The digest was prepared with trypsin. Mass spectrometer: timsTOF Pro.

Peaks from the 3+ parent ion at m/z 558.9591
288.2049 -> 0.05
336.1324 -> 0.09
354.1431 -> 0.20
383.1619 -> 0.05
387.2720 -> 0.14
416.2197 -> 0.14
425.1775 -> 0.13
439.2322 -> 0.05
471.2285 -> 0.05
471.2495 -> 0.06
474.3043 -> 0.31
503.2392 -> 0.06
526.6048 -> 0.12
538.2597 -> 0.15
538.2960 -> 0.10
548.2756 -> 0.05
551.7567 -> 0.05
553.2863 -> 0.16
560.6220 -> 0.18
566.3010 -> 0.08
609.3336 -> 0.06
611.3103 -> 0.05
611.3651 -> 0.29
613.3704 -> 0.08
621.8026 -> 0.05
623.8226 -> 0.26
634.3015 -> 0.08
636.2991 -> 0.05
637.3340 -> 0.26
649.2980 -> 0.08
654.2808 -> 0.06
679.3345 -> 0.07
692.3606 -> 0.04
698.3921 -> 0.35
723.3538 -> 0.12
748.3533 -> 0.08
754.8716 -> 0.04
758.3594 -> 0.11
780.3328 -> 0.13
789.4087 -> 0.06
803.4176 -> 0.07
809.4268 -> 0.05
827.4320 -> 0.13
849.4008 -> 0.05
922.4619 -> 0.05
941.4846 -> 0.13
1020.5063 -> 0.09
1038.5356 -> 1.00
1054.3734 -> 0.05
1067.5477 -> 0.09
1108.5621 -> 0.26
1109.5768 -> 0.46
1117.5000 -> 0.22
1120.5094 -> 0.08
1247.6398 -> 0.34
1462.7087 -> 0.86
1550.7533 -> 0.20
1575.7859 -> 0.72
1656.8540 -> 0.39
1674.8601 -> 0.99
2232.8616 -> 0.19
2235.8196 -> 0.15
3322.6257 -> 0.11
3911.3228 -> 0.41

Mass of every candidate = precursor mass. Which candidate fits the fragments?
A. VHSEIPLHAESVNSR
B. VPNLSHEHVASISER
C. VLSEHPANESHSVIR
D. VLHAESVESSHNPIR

It is C, VLSEHPANESHSVIR. The counts of b and y ions that match are 3 for A, 1 for B, 13 for C and 5 for D.

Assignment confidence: 90%
Next best: VLSEHAPNESHSVIR (prob. 10%)
Identified fragments for the leading candidate:
  288.2049 y2
  336.1324 internal-SEH-H2O
  354.1431 internal-SEH
  387.2720 y3
  471.2495 y8++
  474.3043 y4
  548.2756 b5-H2O
  553.2863 precursor-NH3+++
  566.3010 b5
  611.3651 y5
  623.8226 y11++
  679.3345 y12-H2O++
  698.3921 y6
  723.3538 y13-NH3++
  809.4268 y7-H2O
  827.4320 y7
  941.4846 y8
  1109.5768 y10
  1462.7087 y13
  1575.7859 y14
  1674.8601 precursor